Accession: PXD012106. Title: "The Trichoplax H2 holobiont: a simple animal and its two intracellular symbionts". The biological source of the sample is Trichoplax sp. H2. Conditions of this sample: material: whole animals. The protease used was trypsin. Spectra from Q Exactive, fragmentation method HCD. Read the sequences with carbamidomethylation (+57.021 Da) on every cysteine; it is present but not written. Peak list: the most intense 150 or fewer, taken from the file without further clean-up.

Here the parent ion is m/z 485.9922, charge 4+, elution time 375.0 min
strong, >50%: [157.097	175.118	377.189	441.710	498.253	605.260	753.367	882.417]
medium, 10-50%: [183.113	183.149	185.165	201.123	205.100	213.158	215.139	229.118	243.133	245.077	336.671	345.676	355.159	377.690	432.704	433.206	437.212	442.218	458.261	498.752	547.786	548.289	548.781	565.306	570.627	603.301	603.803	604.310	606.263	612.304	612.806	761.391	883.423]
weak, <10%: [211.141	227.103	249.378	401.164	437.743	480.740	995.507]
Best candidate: TMKDELEVIEGMKFDR
Probability correct: 99%
Theoretical neutral mass: 1939.9383 Da
Precursor mass error: +0.7 ppm
Explained intensity: 81%
Bonds covered: 9 of 15
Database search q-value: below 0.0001
Assigned peaks: 175.12 y1, 185.17 int VI-CO, 201.12 int EV-CO, 205.10 a2, 213.16 int VI, 215.14 int EL-CO, 229.12 int EV, 243.13 int EL, 245.08 int DE, 377.19 y6 2+, 377.69 y6 2+ iso1, 432.70 y7-H2O 2+, 433.21 y7-H2O 2+ iso1, 437.21 y3, 441.71 y7 2+, 498.25 y8 2+, 498.75 y8 2+ iso1, 547.79 y9 2+, 548.29 y9 2+ iso1, 565.31 y4, 603.30 y10-H2O 2+, 603.80 y10-H2O 2+ iso1, 604.31 y10-H2O 2+ iso2, 605.26 b5, 606.26 b5 iso1, 612.30 y10 2+, 612.81 y10 2+ iso1, 753.37 y6, 882.42 y7, 883.42 y7 iso1, 995.51 y8